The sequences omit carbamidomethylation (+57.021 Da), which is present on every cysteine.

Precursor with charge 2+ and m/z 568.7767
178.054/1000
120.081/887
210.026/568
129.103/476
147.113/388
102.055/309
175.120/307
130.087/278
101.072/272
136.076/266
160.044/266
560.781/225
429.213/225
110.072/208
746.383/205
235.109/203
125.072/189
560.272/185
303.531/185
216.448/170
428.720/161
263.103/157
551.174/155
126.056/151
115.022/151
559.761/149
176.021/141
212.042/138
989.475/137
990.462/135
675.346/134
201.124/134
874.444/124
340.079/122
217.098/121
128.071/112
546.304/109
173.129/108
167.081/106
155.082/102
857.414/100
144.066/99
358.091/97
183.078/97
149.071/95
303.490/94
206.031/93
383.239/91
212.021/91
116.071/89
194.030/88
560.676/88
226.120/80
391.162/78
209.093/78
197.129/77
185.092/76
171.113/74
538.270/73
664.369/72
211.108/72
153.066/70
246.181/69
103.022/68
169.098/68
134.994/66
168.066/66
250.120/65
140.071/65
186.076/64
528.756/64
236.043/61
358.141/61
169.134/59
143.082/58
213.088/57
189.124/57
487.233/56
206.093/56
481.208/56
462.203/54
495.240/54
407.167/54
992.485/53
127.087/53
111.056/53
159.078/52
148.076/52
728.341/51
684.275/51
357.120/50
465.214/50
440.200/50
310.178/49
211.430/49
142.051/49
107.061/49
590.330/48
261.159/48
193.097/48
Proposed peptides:
1. FDQAEYHVK - 99%
PTMs: none
Formula: C52H73N13O16
Precursor mass error: +7.9 ppm
Bonds covered: 8 of 8
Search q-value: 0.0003
Observed mass: 1135.539 Da
Order not fixed by the main ion series: none
Peaks accounted for: 101.072 = imm. Q; 102.055 = imm. E; 110.072 = imm. H; 120.081 = imm. F; 129.103 = y1-H2O; 130.087 = y1-NH3; 136.076 = imm. Y; 147.113 = y1; 235.109 = a2; 246.181 = y2; 263.103 = b2; 383.239 = y3; 391.162 = b3; 428.720 = y7-H2O 2+; 429.213 = y7-NH3 2+; 462.203 = b4; 495.240 = y8 2+; 546.304 = y4; 559.761 = prec-H2O 2+; 675.346 = y5; 746.383 = y6; 857.414 = y7-NH3; 874.444 = y7; 989.475 = y8

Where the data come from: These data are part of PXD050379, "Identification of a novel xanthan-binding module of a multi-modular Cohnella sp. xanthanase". The sample was prepared from Cohnella sp. Sample details: strain: 56 VKM B-36720; genome: JAZDQE000000000; material: culture supernatant (secretome); extract: in-gel tryptic digest. For digestion, trypsin was used. Acquisition details: instrument Q Exactive HF, fragmentation HCD.